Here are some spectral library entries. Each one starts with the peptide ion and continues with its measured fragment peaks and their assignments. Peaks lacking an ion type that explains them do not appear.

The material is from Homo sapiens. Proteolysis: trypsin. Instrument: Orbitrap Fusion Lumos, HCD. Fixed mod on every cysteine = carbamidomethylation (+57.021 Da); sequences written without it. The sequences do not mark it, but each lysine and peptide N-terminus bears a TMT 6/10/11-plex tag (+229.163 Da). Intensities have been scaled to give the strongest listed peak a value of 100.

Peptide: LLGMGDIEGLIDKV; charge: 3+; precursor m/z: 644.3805
201.123 / 4 <int(DI-CO)> | 215.139 / 2 <int(IE-CO)> | 229.118 / 2 <int(DI)> | 230.170 / 22 <intact tag> | 243.134 / 5 <int(IE)>
300.156 / 4 <int(IEG)> | 343.255 / 6 <b1> | 456.339 / 9 <b2> | 473.293 / 9 <int(DK)> | 475.344 / 36 <y2>
513.360 / 16 <b3> | 586.375 / 7 <int(IDK)> | 590.371 / 51 <y3> | 701.422 / 6 <b5> | 703.455 / 37 <y4>
816.448 / 100 <b6> | 873.559 / 17 <y6> | 929.531 / 19 <b7> | 1002.601 / 7 <y7> | 1058.573 / 12 <b8>
1115.595 / 43 <b9> | 1200.681 / 3 <a10> | 1228.678 / 7 <b10>
Match probability: 99%